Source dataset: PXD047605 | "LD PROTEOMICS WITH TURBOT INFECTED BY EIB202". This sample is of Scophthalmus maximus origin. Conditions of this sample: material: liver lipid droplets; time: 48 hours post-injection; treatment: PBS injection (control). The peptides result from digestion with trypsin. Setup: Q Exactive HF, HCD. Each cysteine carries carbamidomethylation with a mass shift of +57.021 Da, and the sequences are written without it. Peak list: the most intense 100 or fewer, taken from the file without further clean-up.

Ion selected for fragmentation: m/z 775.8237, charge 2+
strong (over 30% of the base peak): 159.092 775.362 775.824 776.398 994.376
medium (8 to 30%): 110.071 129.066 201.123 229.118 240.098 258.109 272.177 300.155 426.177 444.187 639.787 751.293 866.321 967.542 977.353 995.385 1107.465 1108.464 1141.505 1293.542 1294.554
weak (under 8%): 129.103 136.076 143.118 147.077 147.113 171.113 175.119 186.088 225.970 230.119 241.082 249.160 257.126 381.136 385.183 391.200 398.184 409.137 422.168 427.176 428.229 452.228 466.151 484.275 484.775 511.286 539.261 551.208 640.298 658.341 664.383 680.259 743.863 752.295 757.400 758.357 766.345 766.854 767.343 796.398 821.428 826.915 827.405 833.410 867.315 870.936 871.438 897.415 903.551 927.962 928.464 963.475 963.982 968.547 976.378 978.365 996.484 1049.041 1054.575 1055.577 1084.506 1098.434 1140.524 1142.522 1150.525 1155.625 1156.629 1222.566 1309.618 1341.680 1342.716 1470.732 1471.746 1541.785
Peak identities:
| m/z | ion |
|---|---|
| 129.103 | y1-H2O+ |
| 147.113 | y1+ |
| 159.092 | imm W |
| 240.098 | b2-H2O+ |
| 241.082 | b2-NH3+ |
| 258.109 | b2+ |
| 422.168 | y3+ |
| 426.177 | b3-H2O+ |
| 427.176 | b3-H2O+ isotope |
| 428.229 | internal-QWI |
| 444.187 | b3+ |
| 539.261 | b4-H2O+ |
| 551.208 | y4+ |
| 680.259 | y5+ |
| 751.293 | y6+ |
| 752.295 | y6+ isotope |
| 775.824 | precursor++ |
| 866.321 | y7+ |
| 976.378 | y8-H2O+ |
| 977.353 | y8-NH3+ |
| 994.376 | y8+ |
| 995.385 | y8+ isotope |
| 1107.465 | y9+ |
| 1108.464 | y9+ isotope |
| 1293.542 | y10+ |
| 1294.554 | y10+ isotope |
Potential peptides: {"EQWIQDAEECDK": "99%"}
PTMs: only the fixed ones
Chemical formula: C64H95N17O26S
Theoretical neutral mass: 1549.6355 Da
Precursor mass error: -1.7 ppm
Explained intensity: 39%
Backbone bonds with an ion: 9 of 11
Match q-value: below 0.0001
Order not fixed by the main ion series: E1-Q2, C10-D11